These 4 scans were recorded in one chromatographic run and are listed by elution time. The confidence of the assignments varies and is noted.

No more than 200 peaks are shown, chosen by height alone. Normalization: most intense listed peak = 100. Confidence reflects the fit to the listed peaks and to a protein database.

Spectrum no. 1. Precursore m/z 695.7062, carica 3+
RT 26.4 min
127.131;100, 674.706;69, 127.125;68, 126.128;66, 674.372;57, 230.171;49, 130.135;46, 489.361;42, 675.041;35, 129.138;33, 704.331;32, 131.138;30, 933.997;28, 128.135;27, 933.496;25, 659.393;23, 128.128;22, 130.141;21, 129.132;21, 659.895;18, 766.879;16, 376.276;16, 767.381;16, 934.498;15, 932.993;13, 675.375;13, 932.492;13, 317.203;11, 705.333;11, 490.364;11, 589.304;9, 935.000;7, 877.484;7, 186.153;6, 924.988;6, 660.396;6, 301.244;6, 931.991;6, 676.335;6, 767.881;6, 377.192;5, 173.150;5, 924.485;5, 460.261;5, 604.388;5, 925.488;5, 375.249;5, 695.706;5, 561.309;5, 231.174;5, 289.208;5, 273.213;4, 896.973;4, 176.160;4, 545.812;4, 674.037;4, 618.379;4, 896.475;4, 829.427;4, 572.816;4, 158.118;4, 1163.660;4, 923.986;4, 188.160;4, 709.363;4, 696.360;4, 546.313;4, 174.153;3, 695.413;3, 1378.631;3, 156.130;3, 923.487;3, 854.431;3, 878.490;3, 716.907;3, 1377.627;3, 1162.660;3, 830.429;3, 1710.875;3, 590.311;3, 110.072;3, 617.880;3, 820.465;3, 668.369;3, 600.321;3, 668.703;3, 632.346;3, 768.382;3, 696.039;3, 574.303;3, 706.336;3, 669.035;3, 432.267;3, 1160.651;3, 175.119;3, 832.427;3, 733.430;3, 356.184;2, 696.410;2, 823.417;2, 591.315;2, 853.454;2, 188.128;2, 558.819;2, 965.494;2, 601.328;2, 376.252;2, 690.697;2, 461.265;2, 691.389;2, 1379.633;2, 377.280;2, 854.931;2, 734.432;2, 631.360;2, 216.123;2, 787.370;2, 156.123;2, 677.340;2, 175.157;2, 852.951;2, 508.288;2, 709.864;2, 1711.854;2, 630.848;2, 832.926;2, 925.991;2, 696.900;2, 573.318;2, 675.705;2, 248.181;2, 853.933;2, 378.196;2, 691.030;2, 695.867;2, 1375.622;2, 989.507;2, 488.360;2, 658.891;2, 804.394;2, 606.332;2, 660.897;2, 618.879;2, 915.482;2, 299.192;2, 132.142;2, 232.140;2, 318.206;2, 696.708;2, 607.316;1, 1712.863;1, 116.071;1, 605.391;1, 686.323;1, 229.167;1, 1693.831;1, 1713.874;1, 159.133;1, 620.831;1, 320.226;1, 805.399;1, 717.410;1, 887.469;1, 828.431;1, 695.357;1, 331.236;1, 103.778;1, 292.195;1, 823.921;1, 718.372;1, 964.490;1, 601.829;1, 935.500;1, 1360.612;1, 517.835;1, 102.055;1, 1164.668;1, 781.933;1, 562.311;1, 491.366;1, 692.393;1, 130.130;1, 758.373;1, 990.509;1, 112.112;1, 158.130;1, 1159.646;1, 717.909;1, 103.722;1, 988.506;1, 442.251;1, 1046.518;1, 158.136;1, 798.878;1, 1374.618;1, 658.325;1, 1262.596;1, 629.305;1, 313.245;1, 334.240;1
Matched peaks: 376.276 (y1), 489.361 (y2), 604.388 (y3), 733.430 (y4), 820.465 (y5), 877.484 (y6), 617.880 (y7++), 691.389 (y8++), 590.311 (y11+++), 317.203 (b1), 460.261 (b2), 589.304 (b3), 704.331 (b4), 798.878 (b10++), 659.393 (y8-CH4SO++), 442.251 (b2-H2O), 686.323 (b4-H2O), 787.370 (b5-CH4SO), 289.208 (a1), 432.267 (a2), 561.309 (a3), 676.335 (a4), 674.372 (precursor-CH4SO+++), 695.706 (precursor+++), 631.360 (internal-K[TMT6plex]GSE), 102.055 (E immonium), 230.171 (cleaved tag), 126.128 (tag reporter), 127.125 (tag reporter), 127.131 (tag reporter), 128.128 (tag reporter), 128.135 (tag reporter), 129.132 (tag reporter), 129.138 (tag reporter), 130.130 (tag reporter), 130.135 (tag reporter), 130.141 (tag reporter), 131.138 (tag reporter), 132.142 (tag reporter isotope), 231.174 (cleaved tag isotope), 318.206 (b1 isotope), 377.280 (y1 isotope), 461.265 (b2 isotope), 490.364 (y2 isotope), 491.366 (y2 2nd isotope), 562.311 (a3 isotope), 605.391 (y3 isotope), 618.379 (y7++ isotope), 618.879 (y7++ 2nd isotope), 659.895 (y8-CH4SO++ isotope), 660.396 (y8-CH4SO++ 2nd isotope), 660.897 (y8-CH4SO++ 3rd isotope), 674.706 (precursor-CH4SO+++ isotope), 675.041 (precursor-CH4SO+++ 2nd isotope), 675.375 (precursor-CH4SO+++ 3rd isotope), 677.340 (a4 isotope), 696.039 (precursor+++ isotope), 705.333 (b4 isotope), 706.336 (b4 2nd isotope), 734.432 (y4 isotope), 878.490 (y6 isotope)
Candidates:
- [TMT6plex]-SE[Methyl]EDM[Oxidation]K[TMT6plex]GSEDLK[TMT6plex] - probable
Protein match: Myoglobin (Mb, P04247) | Residues: 52-63 | Taxon: Mus musculus | Observed mass: 2084.097 Da

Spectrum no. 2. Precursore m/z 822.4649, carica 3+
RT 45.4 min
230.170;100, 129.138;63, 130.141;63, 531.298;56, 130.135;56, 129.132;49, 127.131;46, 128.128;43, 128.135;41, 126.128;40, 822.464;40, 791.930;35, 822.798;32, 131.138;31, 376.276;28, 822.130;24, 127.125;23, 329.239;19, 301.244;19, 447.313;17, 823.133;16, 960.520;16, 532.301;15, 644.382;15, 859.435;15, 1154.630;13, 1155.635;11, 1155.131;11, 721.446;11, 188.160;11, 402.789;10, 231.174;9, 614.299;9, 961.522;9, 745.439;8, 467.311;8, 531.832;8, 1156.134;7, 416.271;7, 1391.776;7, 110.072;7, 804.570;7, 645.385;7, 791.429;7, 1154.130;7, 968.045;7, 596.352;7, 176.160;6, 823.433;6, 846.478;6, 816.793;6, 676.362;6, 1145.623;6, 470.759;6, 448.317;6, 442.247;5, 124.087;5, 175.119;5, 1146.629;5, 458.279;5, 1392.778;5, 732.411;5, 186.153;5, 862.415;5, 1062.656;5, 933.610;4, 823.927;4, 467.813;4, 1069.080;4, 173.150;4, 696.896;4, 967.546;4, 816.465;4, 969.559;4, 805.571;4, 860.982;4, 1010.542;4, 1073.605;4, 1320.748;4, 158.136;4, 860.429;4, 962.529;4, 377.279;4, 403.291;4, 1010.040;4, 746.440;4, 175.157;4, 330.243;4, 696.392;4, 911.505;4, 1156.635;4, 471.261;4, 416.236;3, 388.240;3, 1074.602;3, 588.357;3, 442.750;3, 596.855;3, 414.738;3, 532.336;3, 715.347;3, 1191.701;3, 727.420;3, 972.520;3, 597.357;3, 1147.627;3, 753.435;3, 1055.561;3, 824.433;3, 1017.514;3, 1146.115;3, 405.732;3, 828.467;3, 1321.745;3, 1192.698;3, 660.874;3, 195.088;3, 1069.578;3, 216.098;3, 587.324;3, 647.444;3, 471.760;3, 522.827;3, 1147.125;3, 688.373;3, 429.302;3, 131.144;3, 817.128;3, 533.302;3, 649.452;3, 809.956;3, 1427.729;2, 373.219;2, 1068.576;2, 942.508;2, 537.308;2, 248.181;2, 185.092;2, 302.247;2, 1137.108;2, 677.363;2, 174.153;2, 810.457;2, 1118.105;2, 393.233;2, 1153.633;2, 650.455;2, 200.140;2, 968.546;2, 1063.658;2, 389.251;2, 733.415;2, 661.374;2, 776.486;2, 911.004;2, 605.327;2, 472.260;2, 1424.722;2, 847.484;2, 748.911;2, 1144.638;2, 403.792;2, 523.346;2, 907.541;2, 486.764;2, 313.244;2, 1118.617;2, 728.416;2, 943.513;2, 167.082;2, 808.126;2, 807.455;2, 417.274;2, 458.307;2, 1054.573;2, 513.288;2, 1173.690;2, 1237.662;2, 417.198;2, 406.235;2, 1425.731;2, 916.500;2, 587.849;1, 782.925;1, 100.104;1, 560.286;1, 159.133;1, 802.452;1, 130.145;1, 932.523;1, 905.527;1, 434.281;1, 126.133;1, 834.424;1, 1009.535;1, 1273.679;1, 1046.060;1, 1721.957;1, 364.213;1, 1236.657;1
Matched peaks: 376.276 (y1), 447.313 (y2), 804.570 (y3), 402.789 (y3++), 933.610 (y4), 467.311 (y4++), 1062.656 (y5), 531.832 (y5++), 1191.701 (y6), 596.352 (y6++), 1320.748 (y7), 660.874 (y7++), 1391.776 (y8), 696.392 (y8++), 809.956 (y10++), 911.004 (y12++), 967.546 (y13++), 1068.576 (y15++), 329.239 (b1), 416.271 (b2), 531.298 (b3), 644.382 (b4), 846.478 (b6), 960.520 (b7), 1073.605 (b8), 1144.638 (b9), 1273.679 (b10), 1009.535 (b14++), 429.302 (y2-H2O), 458.307 (y4-H2O++), 522.827 (y5-H2O++), 1173.690 (y6-H2O), 513.288 (b3-H2O), 727.420 (b5-H2O), 828.467 (b6-H2O), 942.508 (b7-H2O), 301.244 (a1), 932.523 (a7), 822.130 (precursor+++), 216.098 (internal-TN), 417.198 (internal-SDLT), 230.170 (cleaved tag), 126.128 (tag reporter), 126.133 (tag reporter), 127.125 (tag reporter), 127.131 (tag reporter), 128.128 (tag reporter), 128.135 (tag reporter), 129.132 (tag reporter), 129.138 (tag reporter), 130.135 (tag reporter), 130.141 (tag reporter), 130.145 (tag reporter), 131.138 (tag reporter), 131.144 (tag reporter), 231.174 (cleaved tag isotope), 302.247 (a1 isotope), 330.243 (b1 isotope), 377.279 (y1 isotope), 403.291 (y3++ isotope), 403.792 (y3++ 2nd isotope), 417.274 (b2 isotope), 448.317 (y2 isotope), 467.813 (y4++ isotope), 532.301 (b3 isotope), 532.336 (y5++ isotope), 533.302 (b3 2nd isotope), 596.855 (y6++ isotope), 597.357 (y6++ 2nd isotope), 645.385 (b4 isotope), 661.374 (y7++ isotope), 696.896 (y8++ isotope), 805.571 (y3 isotope), 810.457 (y10++ isotope), 822.464 (precursor+++ isotope), 822.798 (precursor+++ 2nd isotope), 823.133 (precursor+++ 3rd isotope), 847.484 (b6 isotope), 911.505 (y12++ isotope), 943.513 (b7-H2O isotope), 961.522 (b7 isotope), 962.529 (b7 2nd isotope), 968.045 (y13++ isotope), 968.546 (y13++ 2nd isotope), 1010.040 (b14++ isotope), 1010.542 (b14++ 2nd isotope), 1063.658 (y5 isotope), 1069.080 (y15++ isotope), 1069.578 (y15++ 2nd isotope), 1074.602 (b8 isotope), 1192.698 (y6 isotope), 1321.745 (y7 isotope), 1392.778 (y8 isotope)
Candidates:
- [TMT6plex]-VSDLTTNLAEEEEK[TMT6plex]AK[TMT6plex] at M+1 - secure
Protein match: Myosin-11 (Myh11, O08638) | Residues: 1008-1023 | Taxon: Mus musculus | Observed mass: 2464.373 Da (M+1 peak)

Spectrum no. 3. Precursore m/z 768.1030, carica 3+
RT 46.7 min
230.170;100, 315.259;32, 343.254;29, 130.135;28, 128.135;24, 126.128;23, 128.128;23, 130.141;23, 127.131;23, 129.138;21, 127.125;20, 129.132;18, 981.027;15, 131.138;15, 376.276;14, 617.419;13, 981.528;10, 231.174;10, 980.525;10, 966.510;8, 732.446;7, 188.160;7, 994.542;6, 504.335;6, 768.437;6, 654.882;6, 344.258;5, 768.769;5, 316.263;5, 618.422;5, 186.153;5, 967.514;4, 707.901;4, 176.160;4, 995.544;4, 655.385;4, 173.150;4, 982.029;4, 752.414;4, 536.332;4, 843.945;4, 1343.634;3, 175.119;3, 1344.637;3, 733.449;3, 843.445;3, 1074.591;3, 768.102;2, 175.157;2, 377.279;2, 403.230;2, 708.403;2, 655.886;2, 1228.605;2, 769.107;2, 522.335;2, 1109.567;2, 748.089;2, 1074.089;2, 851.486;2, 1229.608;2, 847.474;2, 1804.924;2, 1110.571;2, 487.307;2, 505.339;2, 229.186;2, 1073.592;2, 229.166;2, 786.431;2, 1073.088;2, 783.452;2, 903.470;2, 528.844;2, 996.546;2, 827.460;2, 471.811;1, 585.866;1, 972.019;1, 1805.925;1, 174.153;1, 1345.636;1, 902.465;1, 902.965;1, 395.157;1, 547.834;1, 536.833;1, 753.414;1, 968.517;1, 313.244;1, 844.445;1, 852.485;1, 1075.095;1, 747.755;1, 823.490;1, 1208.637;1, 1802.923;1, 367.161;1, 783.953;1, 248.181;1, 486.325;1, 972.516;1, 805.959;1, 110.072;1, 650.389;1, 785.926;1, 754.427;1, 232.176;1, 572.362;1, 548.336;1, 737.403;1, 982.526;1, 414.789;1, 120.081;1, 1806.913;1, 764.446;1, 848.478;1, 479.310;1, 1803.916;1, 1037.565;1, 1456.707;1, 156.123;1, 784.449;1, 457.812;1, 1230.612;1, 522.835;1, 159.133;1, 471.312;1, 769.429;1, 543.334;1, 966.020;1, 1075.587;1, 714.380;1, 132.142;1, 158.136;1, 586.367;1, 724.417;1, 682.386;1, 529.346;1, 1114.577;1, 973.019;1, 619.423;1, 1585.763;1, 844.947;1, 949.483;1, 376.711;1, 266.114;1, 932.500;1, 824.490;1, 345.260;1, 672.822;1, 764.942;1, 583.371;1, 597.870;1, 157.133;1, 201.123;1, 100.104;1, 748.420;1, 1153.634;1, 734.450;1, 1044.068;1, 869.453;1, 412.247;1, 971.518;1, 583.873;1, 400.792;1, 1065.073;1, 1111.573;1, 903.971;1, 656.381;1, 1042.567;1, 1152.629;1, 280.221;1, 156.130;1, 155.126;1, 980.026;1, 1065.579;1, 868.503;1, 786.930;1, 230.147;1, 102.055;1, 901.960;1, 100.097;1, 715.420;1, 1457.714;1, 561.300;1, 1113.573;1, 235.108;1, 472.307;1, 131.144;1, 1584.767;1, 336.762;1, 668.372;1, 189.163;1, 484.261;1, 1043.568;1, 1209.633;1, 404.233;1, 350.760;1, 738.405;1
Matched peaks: 376.276 (y1), 504.335 (y2), 617.419 (y3), 732.446 (y4), 847.474 (y5), 994.542 (y6), 1109.567 (y7), 1208.637 (y8), 783.452 (y9++), 980.525 (y13++), 343.254 (b1), 737.403 (b5), 547.834 (b6++), 654.882 (b8++), 785.926 (b10++), 843.445 (b11++), 486.325 (y2-H2O), 487.307 (y2-NH3), 715.420 (y4-NH3), 971.518 (y13-H2O++), 972.019 (y13-NH3++), 315.259 (a1), 768.102 (precursor+++), 266.114 (internal-PE[Dehydrated]G), 395.157 (internal-PE[Dehydrated]GE), 572.362 (internal-K[TMT6plex]VD), 752.414 (internal-PE[Dehydrated]GEK[TMT6plex]), 851.486 (internal-PE[Dehydrated]GEK[TMT6plex]V), 102.055 (E immonium), 120.081 (F immonium), 230.170 (cleaved tag), 126.128 (tag reporter), 127.125 (tag reporter), 127.131 (tag reporter), 128.128 (tag reporter), 128.135 (tag reporter), 129.132 (tag reporter), 129.138 (tag reporter), 130.135 (tag reporter), 130.141 (tag reporter), 131.138 (tag reporter), 131.144 (tag reporter), 132.142 (tag reporter isotope), 231.174 (cleaved tag isotope), 232.176 (cleaved tag 2nd isotope), 316.263 (a1 isotope), 344.258 (b1 isotope), 345.260 (b1 2nd isotope), 377.279 (y1 isotope), 505.339 (y2 isotope), 548.336 (b6++ isotope), 618.422 (y3 isotope), 619.423 (y3 2nd isotope), 655.385 (b8++ isotope), 655.886 (b8++ 2nd isotope), 733.449 (y4 isotope), 734.450 (y4 2nd isotope), 738.405 (b5 isotope), 753.414 (internal-PE[Dehydrated]GEK[TMT6plex] isotope), 768.437 (precursor+++ isotope), 768.769 (precursor+++ 2nd isotope), 769.107 (precursor+++ 3rd isotope), 783.953 (y9++ isotope), 784.449 (y9++ 2nd isotope), 786.431 (b10++ isotope), 786.930 (b10++ 2nd isotope), 843.945 (b11++ isotope), 844.445 (b11++ 2nd isotope), 844.947 (b11++ 3rd isotope), 848.478 (y5 isotope), 852.485 (internal-PE[Dehydrated]GEK[TMT6plex]V isotope), 972.516 (y13-NH3++ isotope), 973.019 (y13-NH3++ 2nd isotope), 981.027 (y13++ isotope), 981.528 (y13++ 2nd isotope), 982.029 (y13++ 3rd isotope), 995.544 (y6 isotope), 996.546 (y6 2nd isotope), 1110.571 (y7 isotope), 1111.573 (y7 2nd isotope), 1209.633 (y8 isotope)
Candidates:
- [TMT6plex]-IPE[Dehydrated]GEK[TMT6plex]VDFDDIQK[TMT6plex] - uncertain
- [TMT6plex]-IPEGE[Dehydrated]K[TMT6plex]VDFDDIQK[TMT6plex] - uncertain
The fragments leave the site open.
Protein match: Troponin T, fast skeletal muscle (Tnnt3, Q9QZ47) | Residues: 62-75 | Taxon: Mus musculus | Observed mass: 2301.287 Da

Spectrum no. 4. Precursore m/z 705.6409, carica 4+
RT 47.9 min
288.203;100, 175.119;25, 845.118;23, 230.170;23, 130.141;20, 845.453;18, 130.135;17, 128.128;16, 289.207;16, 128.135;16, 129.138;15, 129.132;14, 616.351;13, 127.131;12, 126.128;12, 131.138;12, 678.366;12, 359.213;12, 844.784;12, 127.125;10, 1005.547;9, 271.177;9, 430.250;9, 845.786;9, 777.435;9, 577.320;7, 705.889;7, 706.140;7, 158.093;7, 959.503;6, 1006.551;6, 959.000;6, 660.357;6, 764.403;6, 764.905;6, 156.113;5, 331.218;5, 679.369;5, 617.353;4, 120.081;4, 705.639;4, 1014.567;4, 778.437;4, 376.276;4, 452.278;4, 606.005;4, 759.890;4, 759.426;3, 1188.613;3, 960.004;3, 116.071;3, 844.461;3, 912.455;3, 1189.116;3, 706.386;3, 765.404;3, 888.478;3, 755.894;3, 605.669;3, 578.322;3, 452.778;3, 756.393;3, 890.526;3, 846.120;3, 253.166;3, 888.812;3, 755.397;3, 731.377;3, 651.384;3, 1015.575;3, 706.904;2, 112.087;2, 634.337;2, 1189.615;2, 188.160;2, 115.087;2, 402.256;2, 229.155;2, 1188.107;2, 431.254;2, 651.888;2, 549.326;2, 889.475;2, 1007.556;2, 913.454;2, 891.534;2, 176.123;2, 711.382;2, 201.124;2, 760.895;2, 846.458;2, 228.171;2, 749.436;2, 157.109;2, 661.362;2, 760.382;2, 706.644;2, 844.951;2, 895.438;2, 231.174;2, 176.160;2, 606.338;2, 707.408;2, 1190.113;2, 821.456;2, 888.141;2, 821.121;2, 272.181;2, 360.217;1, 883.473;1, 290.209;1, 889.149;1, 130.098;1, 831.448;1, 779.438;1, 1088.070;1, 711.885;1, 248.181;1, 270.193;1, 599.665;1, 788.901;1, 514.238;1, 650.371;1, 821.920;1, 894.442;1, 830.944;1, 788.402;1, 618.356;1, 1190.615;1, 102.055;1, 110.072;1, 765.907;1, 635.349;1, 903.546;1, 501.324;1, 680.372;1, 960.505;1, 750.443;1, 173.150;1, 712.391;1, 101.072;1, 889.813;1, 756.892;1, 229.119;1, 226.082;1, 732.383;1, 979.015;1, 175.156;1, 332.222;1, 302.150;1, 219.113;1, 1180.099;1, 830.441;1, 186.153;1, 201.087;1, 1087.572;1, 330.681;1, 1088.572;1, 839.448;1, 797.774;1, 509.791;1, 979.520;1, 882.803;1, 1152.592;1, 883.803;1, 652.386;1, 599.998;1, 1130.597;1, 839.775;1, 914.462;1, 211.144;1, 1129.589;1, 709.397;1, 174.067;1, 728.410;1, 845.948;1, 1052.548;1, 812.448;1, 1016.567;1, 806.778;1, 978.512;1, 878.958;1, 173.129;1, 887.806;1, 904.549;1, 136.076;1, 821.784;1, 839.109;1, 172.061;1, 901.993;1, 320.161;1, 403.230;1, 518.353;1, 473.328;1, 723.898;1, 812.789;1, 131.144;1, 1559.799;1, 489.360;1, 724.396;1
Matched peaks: 175.119 (y1), 288.203 (y2), 403.230 (y3), 903.546 (y5), 452.278 (y5++), 509.791 (y6++), 651.384 (y9++), 605.669 (y13+++), 821.121 (y19+++), 359.213 (b1), 430.250 (b2), 577.320 (b3), 678.366 (b4), 777.435 (b5), 890.526 (b6), 1005.547 (b7), 759.890 (b11++), 788.402 (b12++), 844.951 (b13++), 959.000 (b15++), 844.784 (b18+++), 157.109 (y1-H2O), 158.093 (y1-NH3), 270.193 (y2-H2O), 271.177 (y2-NH3), 660.357 (b4-H2O), 759.426 (b5-H2O), 331.218 (a1), 402.256 (a2), 549.326 (a3), 650.371 (a4), 749.436 (a5), 705.639 (precursor++++), 173.129 (internal-TV-CO), 201.124 (internal-TV), 219.113 (internal-AF), 229.119 (internal-ID), 302.150 (internal-AFT-H2O), 320.161 (internal-AFT), 473.328 (internal-K[TMT6plex]E[Methyl]-CO), 501.324 (internal-K[TMT6plex]E[Methyl]), 514.238 (internal-DQNR), 616.351 (internal-DK[TMT6plex]E[Methyl]), 731.377 (internal-DK[TMT6plex]E[Methyl]D), 101.072 (Q immonium), 102.055 (E immonium), 112.087 (R-NH3 immonium), 120.081 (F immonium), 230.170 (cleaved tag), 126.128 (tag reporter), 127.125 (tag reporter), 127.131 (tag reporter), 128.128 (tag reporter), 128.135 (tag reporter), 129.132 (tag reporter), 129.138 (tag reporter), 130.135 (tag reporter), 130.141 (tag reporter), 131.138 (tag reporter), 131.144 (tag reporter), 176.123 (y1 isotope), 231.174 (cleaved tag isotope), 272.181 (y2-NH3 isotope), 289.207 (y2 isotope), 290.209 (y2 2nd isotope), 332.222 (a1 isotope), 360.217 (b1 isotope), 431.254 (b2 isotope), 452.778 (y5++ isotope), 578.322 (b3 isotope), 606.005 (y13+++ isotope), 606.338 (y13+++ 2nd isotope), 617.353 (internal-DK[TMT6plex]E[Methyl] isotope), 618.356 (internal-DK[TMT6plex]E[Methyl] 2nd isotope), 651.888 (y9++ isotope), 652.386 (y9++ 2nd isotope), 661.362 (b4-H2O isotope), 679.369 (b4 isotope), 680.372 (b4 2nd isotope), 705.889 (precursor++++ isotope), 706.140 (precursor++++ 2nd isotope), 706.386 (precursor++++ 3rd isotope), 732.383 (internal-DK[TMT6plex]E[Methyl]D isotope), 750.443 (a5 isotope), 778.437 (b5 isotope), 779.438 (b5 2nd isotope), 788.901 (b12++ isotope), 821.456 (y19+++ isotope), 821.784 (y19+++ 2nd isotope), 845.118 (b18+++ isotope), 845.453 (b18+++ 2nd isotope), 845.786 (b18+++ 3rd isotope), 891.534 (b6 isotope), 904.549 (y5 isotope), 959.503 (b15++ isotope), 960.004 (b15++ 2nd isotope), 960.505 (b15++ 3rd isotope), 1006.551 (b7 isotope), 1007.556 (b7 2nd isotope)
Candidates:
- [TMT6plex]-EAFTVIDQNRDGIIDK[TMT6plex]E[Methyl]DLR - favoured
- [TMT6plex]-EAFTVIDQNRDGIIDK[TMT6plex]ED[Methyl]LR - outside chance
The fragments leave the site open.
Observed mass: 2818.534 Da

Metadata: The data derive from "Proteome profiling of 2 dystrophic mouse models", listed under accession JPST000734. Organism(s): Mus musculus. Conditions of this sample: strain: C57BL/6 background; material: tibialis anterior muscle; health: mixed: healthy and Duchenne muscular dystrophy models; time: 80 weeks of age; multiplexed genotypes: wild type, mdx, mdx52 (3 mice each); fraction: IEF fraction 37. Digested with trypsin. MS/MS on Q Exactive, fragmentation by HCD.